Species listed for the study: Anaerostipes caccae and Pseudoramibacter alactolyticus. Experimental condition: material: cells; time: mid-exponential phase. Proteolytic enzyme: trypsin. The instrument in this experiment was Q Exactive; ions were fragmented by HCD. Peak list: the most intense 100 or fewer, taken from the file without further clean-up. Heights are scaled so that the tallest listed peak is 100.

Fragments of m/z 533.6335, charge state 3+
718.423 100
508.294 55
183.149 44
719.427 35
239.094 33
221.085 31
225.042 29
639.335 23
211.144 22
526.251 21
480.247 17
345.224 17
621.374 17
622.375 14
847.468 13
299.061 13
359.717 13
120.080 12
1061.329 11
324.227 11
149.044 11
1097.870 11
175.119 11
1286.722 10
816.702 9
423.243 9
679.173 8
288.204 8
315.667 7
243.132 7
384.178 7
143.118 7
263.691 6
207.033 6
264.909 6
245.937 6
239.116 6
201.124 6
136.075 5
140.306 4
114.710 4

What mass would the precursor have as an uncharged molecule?
The expression (m/z − 1.00728) × 3 evaluates to 1597.879 Da.

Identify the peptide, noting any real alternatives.
EADPILLEPIYGLR (99%)

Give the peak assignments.
imm. Y at 136.075 | y1 at 175.119 | internal-PI-CO at 183.149 | internal-PI at 211.144 | internal-LE at 243.132 | y2 at 288.204 | internal-PIL at 324.227 | y3 at 345.224 | y6(2+) at 359.717 | y4 at 508.294 | b5 at 526.251 | y5 at 621.374 | y5 13C at 622.375 | b6 at 639.335 | y6 at 718.423 | y6 13C at 719.427 | y7 at 847.468

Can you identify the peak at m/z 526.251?
The signal at m/z 526.251 is annotated b5: the first 5 residues (EADPI), charge 1+.

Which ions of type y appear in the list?
y1, y2, y3, y4, y5, y6 and y7.